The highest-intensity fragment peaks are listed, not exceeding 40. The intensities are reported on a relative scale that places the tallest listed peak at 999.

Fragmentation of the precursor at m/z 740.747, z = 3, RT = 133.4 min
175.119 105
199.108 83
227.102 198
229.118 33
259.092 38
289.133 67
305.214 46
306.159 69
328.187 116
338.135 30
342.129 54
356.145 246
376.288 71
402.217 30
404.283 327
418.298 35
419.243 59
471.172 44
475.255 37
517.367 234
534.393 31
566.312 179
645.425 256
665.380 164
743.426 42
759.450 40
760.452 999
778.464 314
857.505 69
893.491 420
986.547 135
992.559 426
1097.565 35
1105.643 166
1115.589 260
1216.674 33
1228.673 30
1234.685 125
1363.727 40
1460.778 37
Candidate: (tmtpro)-VLQDPEEIVDLVFLMR [almost certain]
Formula: C95[13C]7H167N21[15N]2O29S | Theoretical neutral mass: 2219.2196 Da | Intensity explained: 98% | Cleavages seen: 15 of 15 | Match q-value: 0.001 | From protein: Neogenin (Neo1, P97798) | Position in protein: 250-265 | Neutral mass: 2219.219 Da | Stretches of unproven order: none
Peak identities:
175.119: y1
306.159: y2
419.243: y3
566.312: y4
665.380: y5
778.464: y6
893.491: y7
992.559: y8
1105.643: y9
1234.685: y10
1363.727: y11
1460.778: y12
404.283: b1
517.367: b2
645.425: b3
760.452: b4
857.505: b5
986.547: b6
1115.589: b7
1228.673: b8
289.133: y2-NH3
402.217: y3-NH3
1216.674: y10-H2O
743.426: b4-NH3
376.288: a1
199.108: int PE-CO
227.102: int PE
229.118: int DL
259.092: int EE
328.187: int IVD
338.135: int PEE-H2O
342.129: int DPE
356.145: int PEE
471.172: int DPEE
475.255: int DLVF
305.214: cleaved tag

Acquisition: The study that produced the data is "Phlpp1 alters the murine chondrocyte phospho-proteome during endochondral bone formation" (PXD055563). Species of origin: Mus musculus. Experimental condition: material: chondrocytes; extract: total protein (unenriched); fraction: 08. Digestion was done with trypsin. MS/MS acquired on Orbitrap Fusion Lumos.